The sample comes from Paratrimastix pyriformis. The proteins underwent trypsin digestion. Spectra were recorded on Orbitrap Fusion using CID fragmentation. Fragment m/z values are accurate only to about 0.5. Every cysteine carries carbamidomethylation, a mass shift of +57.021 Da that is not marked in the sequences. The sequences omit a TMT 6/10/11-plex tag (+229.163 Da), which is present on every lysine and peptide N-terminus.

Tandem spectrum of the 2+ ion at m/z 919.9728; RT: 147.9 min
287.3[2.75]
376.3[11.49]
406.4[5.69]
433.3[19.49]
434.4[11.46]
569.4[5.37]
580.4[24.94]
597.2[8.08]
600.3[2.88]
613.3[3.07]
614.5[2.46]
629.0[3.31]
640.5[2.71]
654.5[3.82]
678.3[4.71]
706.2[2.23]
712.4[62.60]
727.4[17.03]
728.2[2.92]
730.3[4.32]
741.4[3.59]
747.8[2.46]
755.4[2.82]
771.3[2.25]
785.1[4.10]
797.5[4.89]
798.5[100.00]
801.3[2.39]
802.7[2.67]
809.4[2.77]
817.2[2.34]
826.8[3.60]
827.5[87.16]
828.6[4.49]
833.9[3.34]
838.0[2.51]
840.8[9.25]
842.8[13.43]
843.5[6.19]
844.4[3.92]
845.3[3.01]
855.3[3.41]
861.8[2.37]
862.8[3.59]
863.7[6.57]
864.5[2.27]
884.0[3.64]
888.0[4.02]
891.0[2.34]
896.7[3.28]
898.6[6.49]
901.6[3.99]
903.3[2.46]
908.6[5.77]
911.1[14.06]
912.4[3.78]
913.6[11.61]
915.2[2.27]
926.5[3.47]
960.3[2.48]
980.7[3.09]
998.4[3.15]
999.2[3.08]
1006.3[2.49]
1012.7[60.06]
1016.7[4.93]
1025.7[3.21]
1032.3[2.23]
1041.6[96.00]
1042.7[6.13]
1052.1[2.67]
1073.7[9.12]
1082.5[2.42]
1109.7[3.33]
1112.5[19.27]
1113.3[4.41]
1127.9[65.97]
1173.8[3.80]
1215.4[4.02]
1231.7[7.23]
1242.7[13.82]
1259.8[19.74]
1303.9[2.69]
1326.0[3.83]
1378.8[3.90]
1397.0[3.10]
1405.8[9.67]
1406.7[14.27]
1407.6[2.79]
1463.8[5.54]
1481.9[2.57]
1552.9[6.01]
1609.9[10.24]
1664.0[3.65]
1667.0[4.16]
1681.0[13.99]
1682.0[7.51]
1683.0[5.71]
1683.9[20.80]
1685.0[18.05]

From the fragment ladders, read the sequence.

Precursor (2+) at m/z 919.9728: neutral mass 1837.931 Da.

y series, C-terminal residue first, counted from water plus a proton (19.018):
y1 376.3: +357.3 = K(+229.16)
y2 433.3: +57.0 = G
y3 580.4: +147.1 = F
y4 727.4: +147.0 = F
y5 798.5: +71.1 = A
y6 913.6: +115.1 = D
y7 1012.7: +99.1 = V
y8 1127.9: +115.2 = D
y9 1242.7: +114.8 = D
y10 1405.8: +163.1 = Y
y11 1552.9: +147.1 = F
MH+ exceeds the last y ion by 286.0, corresponding to G with the terminal +229.16

b ions: N-terminus first, starting mass one proton (1.007):
b1 287.3: +286.3 = G with the terminal +229.16
b3 597.2: +309.9 = maybe F + Y, or M(+15.99) + Y; order not shown
b4 712.4: +115.2 = D
b5 827.5: +115.1 = D
b6 926.5: +99.0 = V
b7 1041.6: +115.1 = D
b8 1112.5: +70.9 = A
b9 1259.8: +147.3 = F
b10 1406.7: +146.9 = F
b11 1463.8: +57.1 = G
Last b ion to MH+ minus water: 357.1 = K(+229.16)

The matching sequence is GFYDDVDAFFGK, which has a calculated mass of 1837.929 Da.

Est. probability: 99%
Peak assignments:
mz,ion
287.3,b1
376.3,y1
406.4,a2
433.3,y2
569.4,a3
580.4,y3
597.2,b3
712.4,b4
727.4,y4
728.2,y4 13C
798.5,y5
809.4,b5-H2O
827.5,b5
828.6,b5 13C
908.6,b6-H2O
911.1,parent-H2O^2
913.6,y6
926.5,b6
1012.7,y7
1041.6,b7
1042.7,b7 13C
1109.7,y8-H2O
1112.5,b8
1127.9,y8
1242.7,y9
1259.8,b9
1378.8,a10
1405.8,y10
1406.7,b10
1407.6,b10 13C
1463.8,b11
1552.9,y11